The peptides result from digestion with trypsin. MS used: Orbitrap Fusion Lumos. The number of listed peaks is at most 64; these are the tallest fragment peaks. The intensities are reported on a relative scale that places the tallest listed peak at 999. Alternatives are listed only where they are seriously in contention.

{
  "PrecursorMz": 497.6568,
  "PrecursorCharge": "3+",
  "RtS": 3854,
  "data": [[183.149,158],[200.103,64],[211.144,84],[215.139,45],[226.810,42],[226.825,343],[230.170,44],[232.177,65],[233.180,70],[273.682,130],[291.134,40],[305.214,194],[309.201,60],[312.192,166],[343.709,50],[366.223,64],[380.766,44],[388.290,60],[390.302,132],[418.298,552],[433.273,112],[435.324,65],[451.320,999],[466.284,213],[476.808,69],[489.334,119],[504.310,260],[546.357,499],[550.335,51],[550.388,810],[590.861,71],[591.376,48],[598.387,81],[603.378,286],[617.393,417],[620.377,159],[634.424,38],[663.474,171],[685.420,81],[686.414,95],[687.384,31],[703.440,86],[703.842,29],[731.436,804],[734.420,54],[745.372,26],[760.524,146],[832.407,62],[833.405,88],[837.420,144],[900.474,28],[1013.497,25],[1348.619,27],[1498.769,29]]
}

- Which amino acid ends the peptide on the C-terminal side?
  That is lysine (K).

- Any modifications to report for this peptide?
  Yes, a TMTpro tag on the N-terminus and a TMTpro tag on K8.

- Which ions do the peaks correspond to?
  451.320 -> y1, 550.388 -> y2, 663.474 -> y3, 760.524 -> y4, 380.766 -> y4^2, 418.298 -> b1, 546.357 -> b2, 617.393 -> b3, 731.436 -> b4, 390.302 -> a1, 703.440 -> a4, 183.149 -> int(PL-CO), 200.103 -> int(QA), 211.144 -> int(PL), 305.214 -> tag ion

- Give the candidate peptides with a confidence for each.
  [TMTpro]-IQANPLVK[TMTpro]
Est. probability: 99%

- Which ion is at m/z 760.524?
  Ion y4 is the peak at m/z 760.524: the last 4 residues (PLVK), charge 1+.

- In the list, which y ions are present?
  y1, y2, y3 and y4.

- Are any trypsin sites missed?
  No missed cleavages.

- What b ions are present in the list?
  b1, b2, b3 and b4.